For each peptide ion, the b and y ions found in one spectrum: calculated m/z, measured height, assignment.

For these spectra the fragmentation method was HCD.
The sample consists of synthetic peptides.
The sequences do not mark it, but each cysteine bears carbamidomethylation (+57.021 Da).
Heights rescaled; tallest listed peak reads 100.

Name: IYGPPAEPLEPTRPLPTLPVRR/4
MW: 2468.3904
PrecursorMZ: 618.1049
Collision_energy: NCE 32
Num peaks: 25
175.119 28 y1
264.174 7 y4(2+)
277.155 19 b2
334.176 8 b3
419.767 3 y7(2+)
468.293 10 y12(3+)
511.307 4 y13(3+)
524.835 2 y9(2+)
527.341 8 y4
581.353 44 y15(3+)
599.319 2 b6
624.367 13 y16(3+)
648.046 11 y17(3+)
680.397 67 y18(3+)
701.936 22 y12(2+)
712.748 31 y19(3+)
731.755 18 y20(3+)
766.457 5 y13(2+)
786.109 4 y21(3+)
822.999 4 y14(2+)
838.526 2 y7
871.525 100 y15(2+)
936.047 12 y16(2+)
971.565 17 y17(2+)
1020.092 52 y18(2+)

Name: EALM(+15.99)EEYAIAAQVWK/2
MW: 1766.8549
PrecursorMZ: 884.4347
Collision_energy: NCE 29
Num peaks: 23
147.113 17 y1
201.087 42 b2
314.171 28 b3
333.192 68 y2
432.261 32 y3
461.206 18 b4
560.319 27 y4
590.249 13 b5
631.356 47 y5
702.393 100 y6
719.292 9 b6
727.853 8 y12(2+)
784.395 5 y13(2+)
815.477 67 y7
882.355 7 b7
886.515 89 y8
953.392 13 b8
1049.578 95 y9
1066.476 7 b9
1137.513 4 b10
1178.620 53 y10
1307.663 67 y11
1454.698 15 y12

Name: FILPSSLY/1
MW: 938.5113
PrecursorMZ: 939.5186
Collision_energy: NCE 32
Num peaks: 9
182.081 7 y1
261.160 53 b2
295.165 9 y2
374.244 11 b3
382.197 7 y3
469.229 5 y4
566.282 100 y5
645.361 10 b6
679.366 24 y6

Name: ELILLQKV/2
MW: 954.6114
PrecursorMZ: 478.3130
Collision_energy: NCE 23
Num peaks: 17
118.086 6 y1
243.134 44 b2
246.181 27 y2
300.708 9 y5(2+)
356.218 23 b3
357.250 15 y6(2+)
374.240 36 y3
413.792 1 y7(2+)
419.773 2 b7(2+)
469.302 13 b4
487.324 87 y4
582.386 5 b5
600.408 100 y5
710.445 4 b6
713.492 57 y6
826.576 2 y7
838.540 1 b7

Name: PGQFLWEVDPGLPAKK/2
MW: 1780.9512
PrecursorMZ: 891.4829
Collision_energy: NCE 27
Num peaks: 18
147.113 19 y1
275.208 6 y2
283.140 27 b3
430.208 23 b4
443.298 49 y4
543.293 23 b5
710.456 100 y7
729.372 16 b6
825.483 10 y8
858.414 23 b7
924.551 14 y9
957.483 10 b8
1053.594 29 y10
1072.510 52 b9
1239.673 50 y11
1339.668 25 b12
1352.757 15 y12
1499.826 12 y13

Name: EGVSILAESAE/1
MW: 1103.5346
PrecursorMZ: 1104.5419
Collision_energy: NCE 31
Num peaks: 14
148.060 61 y1
187.071 50 b2
219.098 36 y2
286.140 86 b3
306.130 57 y3
373.172 93 b4
435.172 39 y4
486.256 100 b5
506.209 29 y5
599.340 61 b6
619.293 57 y6
670.377 61 b7
799.420 32 b8
886.452 25 b9

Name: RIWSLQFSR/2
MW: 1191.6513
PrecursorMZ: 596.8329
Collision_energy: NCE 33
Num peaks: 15
175.119 79 y1
262.151 11 y2
270.192 11 b2
409.219 11 y3
456.272 11 b3
537.278 11 y4
543.304 21 b4
650.362 16 y5
656.388 53 b5
737.394 37 y6
784.446 89 b6
923.473 100 y7
931.515 37 b7
1018.547 37 b8
1036.557 100 y8

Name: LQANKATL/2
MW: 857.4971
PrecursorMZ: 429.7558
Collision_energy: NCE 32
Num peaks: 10
132.102 96 y1
233.150 40 y2
242.150 93 b2
364.208 56 b7(2+)
432.282 32 y4
546.325 39 y5
617.362 100 y6
626.362 16 b6
727.410 35 b7
745.420 26 y7

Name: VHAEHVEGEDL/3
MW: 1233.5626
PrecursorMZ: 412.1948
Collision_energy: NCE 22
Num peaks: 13
132.102 18 y1
237.135 11 b2
247.129 5 y2
308.172 1 b3
337.174 2 b6(2+)
401.696 11 b7(2+)
430.206 7 b8(2+)
437.214 2 b4
494.728 23 b9(2+)
552.241 100 b10(2+)
574.273 4 b5
673.342 5 b6
802.384 2 b7

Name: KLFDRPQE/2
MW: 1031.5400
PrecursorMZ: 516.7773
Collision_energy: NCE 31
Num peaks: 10
148.060 2 y1
242.186 4 b2
373.172 6 y3
443.251 2 b7(2+)
504.282 2 b4
529.273 10 y4
644.300 14 y5
660.383 2 b5
791.368 100 y6
904.452 71 y7

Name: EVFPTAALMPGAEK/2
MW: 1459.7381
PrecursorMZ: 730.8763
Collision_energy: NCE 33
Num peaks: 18
147.113 5 y1
229.118 50 b2
276.155 3 y2
347.193 2 y3
376.187 4 b3
404.214 3 y4
473.239 1 b4
501.267 100 y5
543.287 39 y11(2+)
616.821 16 y12(2+)
632.307 33 y6
645.324 1 b6
745.391 21 y7
816.428 30 y8
887.466 32 y9
988.513 26 y10
1085.566 55 y11
1232.634 6 y12

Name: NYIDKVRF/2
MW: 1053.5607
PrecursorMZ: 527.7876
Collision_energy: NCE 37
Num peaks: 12
166.086 19 y1
278.114 26 b2
322.187 12 y2
332.692 3 y5(2+)
389.235 9 y6(2+)
391.198 5 b3
421.256 15 y3
470.766 8 y7(2+)
549.351 59 y4
664.378 100 y5
777.462 93 y6
940.525 12 y7

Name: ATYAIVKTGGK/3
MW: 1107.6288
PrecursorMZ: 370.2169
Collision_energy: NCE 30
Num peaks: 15
147.113 5 y1
173.092 24 b2
204.134 6 y2
261.156 14 y3
295.187 9 y6(2+)
336.155 25 b3
351.729 25 y7(2+)
362.203 59 y4
387.248 33 y8(2+)
468.779 15 y9(2+)
490.298 55 y5
519.303 9 y10(2+)
589.367 100 y6
702.451 69 y7
773.488 78 y8

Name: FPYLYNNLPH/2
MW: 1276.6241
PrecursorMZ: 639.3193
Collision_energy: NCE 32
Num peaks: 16
156.077 28 y1
245.128 25 b2
253.130 100 y2
366.214 7 y3
408.192 20 b3
480.257 6 y4
521.276 10 b4
565.785 24 y9(2+)
594.299 11 y5
684.339 4 b5
757.363 32 y6
870.447 39 y7
912.425 10 b7
1025.509 5 b8
1033.510 25 y8
1130.563 5 y9